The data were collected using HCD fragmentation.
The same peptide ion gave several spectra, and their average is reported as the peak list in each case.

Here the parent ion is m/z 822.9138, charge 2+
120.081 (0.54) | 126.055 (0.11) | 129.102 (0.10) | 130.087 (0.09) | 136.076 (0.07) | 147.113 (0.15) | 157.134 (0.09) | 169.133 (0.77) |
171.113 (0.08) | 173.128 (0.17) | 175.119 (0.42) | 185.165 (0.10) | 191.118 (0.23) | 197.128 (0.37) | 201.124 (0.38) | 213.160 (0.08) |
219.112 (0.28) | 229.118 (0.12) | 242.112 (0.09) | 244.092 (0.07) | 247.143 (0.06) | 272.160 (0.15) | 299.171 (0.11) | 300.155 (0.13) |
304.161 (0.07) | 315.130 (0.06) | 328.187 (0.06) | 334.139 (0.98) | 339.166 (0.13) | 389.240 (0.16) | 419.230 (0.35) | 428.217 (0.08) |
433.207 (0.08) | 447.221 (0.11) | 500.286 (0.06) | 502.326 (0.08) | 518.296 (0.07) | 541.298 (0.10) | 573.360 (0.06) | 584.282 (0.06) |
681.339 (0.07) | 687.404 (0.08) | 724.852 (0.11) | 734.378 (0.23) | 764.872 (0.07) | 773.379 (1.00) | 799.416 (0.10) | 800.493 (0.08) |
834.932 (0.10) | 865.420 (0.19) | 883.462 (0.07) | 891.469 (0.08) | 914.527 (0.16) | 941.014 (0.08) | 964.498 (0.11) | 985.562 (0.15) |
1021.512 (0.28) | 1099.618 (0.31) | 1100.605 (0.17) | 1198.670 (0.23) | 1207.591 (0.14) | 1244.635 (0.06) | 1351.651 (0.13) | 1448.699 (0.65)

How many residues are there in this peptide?
The peptide has 15 residues.

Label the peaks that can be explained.
120.081  F immonium
169.133  a2+
175.119  y1+
197.128  b2+
242.112  internal-PGS
339.166  internal-PPGS
584.282  internal-PGSWGV
681.339  b7+
724.852  y13++
734.378  y6+
764.872  y14-NH3++
773.379  y14++
865.420  y7+
964.498  y8+
1021.512  y9+
1207.591  y10+
1351.651  y12+
1448.699  y13+

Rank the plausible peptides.
VPPGSWGVMPIFSDR (0.99)

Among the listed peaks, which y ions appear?
y1, y6, y7, y8, y9, y10, y12, y13 and y14.